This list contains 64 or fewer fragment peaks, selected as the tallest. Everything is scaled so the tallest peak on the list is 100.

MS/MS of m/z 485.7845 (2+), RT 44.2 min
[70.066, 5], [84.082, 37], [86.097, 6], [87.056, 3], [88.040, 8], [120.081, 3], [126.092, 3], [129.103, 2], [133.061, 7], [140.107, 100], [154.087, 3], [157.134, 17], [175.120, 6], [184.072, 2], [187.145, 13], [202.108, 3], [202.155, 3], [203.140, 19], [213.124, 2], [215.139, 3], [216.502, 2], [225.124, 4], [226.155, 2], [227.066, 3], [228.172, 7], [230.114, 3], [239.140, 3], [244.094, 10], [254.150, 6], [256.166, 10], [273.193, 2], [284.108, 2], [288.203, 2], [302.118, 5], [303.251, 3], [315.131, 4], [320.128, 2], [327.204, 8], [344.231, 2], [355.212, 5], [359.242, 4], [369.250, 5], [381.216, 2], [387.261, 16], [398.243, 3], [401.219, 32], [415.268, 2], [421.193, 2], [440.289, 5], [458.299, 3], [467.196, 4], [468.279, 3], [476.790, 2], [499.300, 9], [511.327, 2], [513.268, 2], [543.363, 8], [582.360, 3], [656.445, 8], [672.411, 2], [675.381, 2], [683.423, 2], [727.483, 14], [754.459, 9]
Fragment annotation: 727.483 y6; 244.094 b2; 543.363 y4; 656.445 y5; 88.040 a1; 175.120 y1; 86.097 L/I immonium; 359.242 y3; 315.131 b3; 227.066 b2-NH3; 476.790 prec-H2O^2; 288.203 y2
Peptide call: DQALK(+56.03)ALR
P(correct): 0.70
Alternative assignments: other (prob. 0.30)
Measured neutral mass: 969.554 Da

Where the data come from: The sample under study is from Homo sapiens. Sample conditions: strain: U2OS; material: cells (histone gel bands from total extract). The peptides come from proteins digested with trypsin. MS instrument: Q Exactive HF | fragmentation: HCD.